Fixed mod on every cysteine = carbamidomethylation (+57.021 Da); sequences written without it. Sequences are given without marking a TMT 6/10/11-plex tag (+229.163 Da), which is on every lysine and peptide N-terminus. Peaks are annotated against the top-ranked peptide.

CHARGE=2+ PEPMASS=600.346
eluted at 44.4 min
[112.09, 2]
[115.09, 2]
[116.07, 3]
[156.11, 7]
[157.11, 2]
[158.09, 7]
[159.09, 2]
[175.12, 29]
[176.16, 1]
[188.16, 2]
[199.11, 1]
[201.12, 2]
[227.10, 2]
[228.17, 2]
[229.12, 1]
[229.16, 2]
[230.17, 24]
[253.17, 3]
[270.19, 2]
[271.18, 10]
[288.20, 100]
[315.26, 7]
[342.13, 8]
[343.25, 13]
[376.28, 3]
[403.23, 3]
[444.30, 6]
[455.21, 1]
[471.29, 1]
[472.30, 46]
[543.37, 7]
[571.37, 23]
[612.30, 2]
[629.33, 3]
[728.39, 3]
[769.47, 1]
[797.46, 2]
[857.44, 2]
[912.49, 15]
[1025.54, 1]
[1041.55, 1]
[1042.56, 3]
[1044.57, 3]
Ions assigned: 175.12 -> y1 +R; 288.20 -> y2 +L; 403.23 -> y3 +D; 629.33 -> y5 +PE; 728.39 -> y6 +V; 857.44 -> y7 +E; 343.25 -> b1 +L; 472.30 -> b2 +E; 571.37 -> b3 +V; 797.46 -> b5 +PE; 912.49 -> b6 +D; 157.11 -> y1-18; 158.09 -> y1-17; 270.19 -> y2-18; 271.18 -> y2-17; 612.30 -> y5-17; 315.26 -> a1; 444.30 -> a2; 543.37 -> a3; 769.47 -> a5; 199.11 -> internal PE-28; 201.12 -> internal EV-28; 227.10 -> internal PE; 229.12 -> internal EV; 342.13 -> internal PED; 455.21 -> internal EVPE; 112.09 -> imm R-17; 230.17 -> cleaved tag
Best candidate: LEVPEDLR
Reliability: probable
Other contenders: LEVPEDIR, unlikely
I/L variants: identical fragment masses.
Elemental formula: C50[13C]4H91N12[15N]O17
Theoretical neutral mass: 1198.6760 Da
Share of listed intensity explained: 90%
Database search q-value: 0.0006
Neutral mass: 1198.677 Da
Order taken from the database: P4-E5

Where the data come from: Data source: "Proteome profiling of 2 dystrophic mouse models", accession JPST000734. Sample origin: Mus musculus. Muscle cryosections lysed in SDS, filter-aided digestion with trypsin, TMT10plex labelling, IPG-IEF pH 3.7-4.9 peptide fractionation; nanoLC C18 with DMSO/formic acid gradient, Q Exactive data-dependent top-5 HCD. Sample details: strain: C57BL/6 background; material: tibialis anterior muscle; health: mixed: healthy and Duchenne muscular dystrophy models; multiplexed genotypes: wild type, mdx, mdx52 (3 mice each); fraction: IEF fraction 22. Digestion enzyme: trypsin. Recorded with HCD fragmentation (instrument: Q Exactive).